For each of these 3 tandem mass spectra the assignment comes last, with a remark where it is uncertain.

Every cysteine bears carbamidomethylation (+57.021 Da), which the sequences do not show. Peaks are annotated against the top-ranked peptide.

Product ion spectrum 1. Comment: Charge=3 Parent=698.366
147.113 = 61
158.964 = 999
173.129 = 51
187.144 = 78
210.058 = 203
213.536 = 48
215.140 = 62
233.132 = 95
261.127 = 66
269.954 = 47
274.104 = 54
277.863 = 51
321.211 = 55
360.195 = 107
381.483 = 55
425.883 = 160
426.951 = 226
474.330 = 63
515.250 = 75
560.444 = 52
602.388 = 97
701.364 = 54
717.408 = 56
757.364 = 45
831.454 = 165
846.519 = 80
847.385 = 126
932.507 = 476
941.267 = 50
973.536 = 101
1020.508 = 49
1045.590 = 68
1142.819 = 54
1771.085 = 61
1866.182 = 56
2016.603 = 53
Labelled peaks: 147.113 y1 +K, 187.144 y3++ +IL, 474.330 y4 +T, 602.388 y6 +GA, 717.408 y7 +D, 831.454 y8 +N, 932.507 y9 +T, 1045.590 y10 +I, 261.127 b2 +M[+15.9949]L, 360.195 b3 +V, 847.385 b8, 233.132 a2
Top candidate: M[+15.9949]LVDSLGDVTITNDGATILK as its M+1 isotope
ID confidence: 99%
Share of listed intensity explained: 35%
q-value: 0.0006
Residues whose order the peaks leave open: M1-L2, D4-D8, V9-T10, G15-A16

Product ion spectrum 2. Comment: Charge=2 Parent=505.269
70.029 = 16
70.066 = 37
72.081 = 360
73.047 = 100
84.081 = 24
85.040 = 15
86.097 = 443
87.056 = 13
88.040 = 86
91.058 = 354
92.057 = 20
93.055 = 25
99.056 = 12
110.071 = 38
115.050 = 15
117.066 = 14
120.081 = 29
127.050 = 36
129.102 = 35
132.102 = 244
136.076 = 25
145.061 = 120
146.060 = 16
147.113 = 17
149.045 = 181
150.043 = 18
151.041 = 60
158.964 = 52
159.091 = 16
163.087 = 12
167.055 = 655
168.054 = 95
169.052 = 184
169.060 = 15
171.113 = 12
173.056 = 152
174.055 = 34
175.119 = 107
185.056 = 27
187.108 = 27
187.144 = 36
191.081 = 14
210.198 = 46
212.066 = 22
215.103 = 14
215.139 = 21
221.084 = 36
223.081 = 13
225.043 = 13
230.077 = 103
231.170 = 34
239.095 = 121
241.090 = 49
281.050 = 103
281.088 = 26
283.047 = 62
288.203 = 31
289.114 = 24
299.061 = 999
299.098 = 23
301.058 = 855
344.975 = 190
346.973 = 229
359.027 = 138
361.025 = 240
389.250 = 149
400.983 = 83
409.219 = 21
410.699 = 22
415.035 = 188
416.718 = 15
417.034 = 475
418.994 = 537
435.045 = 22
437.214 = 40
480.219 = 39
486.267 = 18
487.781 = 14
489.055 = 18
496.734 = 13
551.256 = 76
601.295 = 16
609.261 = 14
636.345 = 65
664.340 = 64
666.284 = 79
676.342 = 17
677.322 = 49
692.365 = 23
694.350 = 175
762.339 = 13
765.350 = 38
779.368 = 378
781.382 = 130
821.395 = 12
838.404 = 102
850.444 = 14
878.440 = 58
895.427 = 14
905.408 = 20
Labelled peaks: 132.102 y1 +L, 231.170 y2 +V, 171.113 b2 +LG, 437.214 b4 +EH, 551.256 b5 +N, 664.340 b6 +I, 779.368 b7 +D, 878.440 b8 +V, 692.365 y6-H2O, 762.339 b7-NH3, 409.219 a4, 636.345 a6, 850.444 a8, 72.081 V immonium, 86.097 L/I immonium, 87.056 N immonium, 88.040 D immonium, 110.071 H immonium
Top candidate: LGEHNIDVL
ID confidence: 70%

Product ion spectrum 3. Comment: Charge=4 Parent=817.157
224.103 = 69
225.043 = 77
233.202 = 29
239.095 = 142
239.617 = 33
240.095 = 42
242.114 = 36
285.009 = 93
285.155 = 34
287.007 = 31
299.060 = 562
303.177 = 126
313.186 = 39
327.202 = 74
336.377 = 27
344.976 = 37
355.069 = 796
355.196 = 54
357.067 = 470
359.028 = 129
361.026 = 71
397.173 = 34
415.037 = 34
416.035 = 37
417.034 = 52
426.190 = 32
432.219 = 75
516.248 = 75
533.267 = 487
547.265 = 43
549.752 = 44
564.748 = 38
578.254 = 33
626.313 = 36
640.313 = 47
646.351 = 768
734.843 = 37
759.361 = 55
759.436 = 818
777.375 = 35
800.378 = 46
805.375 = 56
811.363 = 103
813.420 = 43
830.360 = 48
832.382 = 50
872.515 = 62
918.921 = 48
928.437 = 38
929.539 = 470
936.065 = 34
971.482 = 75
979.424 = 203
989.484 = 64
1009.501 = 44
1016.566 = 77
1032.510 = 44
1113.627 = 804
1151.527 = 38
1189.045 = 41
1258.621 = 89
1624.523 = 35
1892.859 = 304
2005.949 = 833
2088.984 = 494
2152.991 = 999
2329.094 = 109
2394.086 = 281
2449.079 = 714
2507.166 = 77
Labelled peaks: 303.177 y3 +GAR, 432.219 y4 +E, 533.267 y5 +T, 646.351 y6 +I, 759.436 y7 +L, 872.515 y8 +I, 929.539 y9 +G, 1016.566 y10 +S, 1113.627 y11 +P, 313.186 b4, 979.424 b9, 1892.859 b17, 2005.949 b18 +I, 2152.991 b19 +M[+15.9949], 2394.086 b22 +PSG, 2507.166 b23 +I, 2088.984 b19-CH4SO, 1189.045 b22-NH3++, 224.103 PSG-H2O internal, 242.114 PSG internal, 355.196 PSGI internal, 516.248 PTGIM[+15.9949] internal
Top candidate: AGLAMKDM[+31.9898]EFVQFHPTGIM[+15.9949]PSGILITEGAR
ID confidence: 20%
Alternative assignments: AGLAM[+31.9898]KDMEFVQFHPTGIM[+15.9949]PSGILITEGAR (confidence 15%)
Too few site-determining ions to place the modification firmly.

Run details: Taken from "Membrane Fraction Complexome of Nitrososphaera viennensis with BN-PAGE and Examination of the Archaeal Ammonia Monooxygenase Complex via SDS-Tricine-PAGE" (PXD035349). The sample analysed here came from Nitrososphaera viennensis EN76. The study characterises the membrane protein complexes of the ammonia-oxidizing archaeon Nitrososphaera viennensis to determine the subunit composition of the ammonia monooxygenase (AMO) complex. Membrane proteins from bioreactor-grown cells were separated by blue native PAGE, and gel bands were analysed by proteomics. The main AMO band was further resolved by SDS-Tricine-PAGE, and an AmoC band was digested with trypsin, chymotrypsin or GluC to distinguish AmoC homologs. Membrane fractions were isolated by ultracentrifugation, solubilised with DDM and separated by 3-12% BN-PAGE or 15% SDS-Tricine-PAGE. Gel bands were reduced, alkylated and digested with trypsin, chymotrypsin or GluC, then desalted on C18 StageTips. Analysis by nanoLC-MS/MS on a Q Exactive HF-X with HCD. Peptides were generated by digestion with trypsin. Where isotope peaks gave a fragment's charge, it was converted to its singly charged m/z.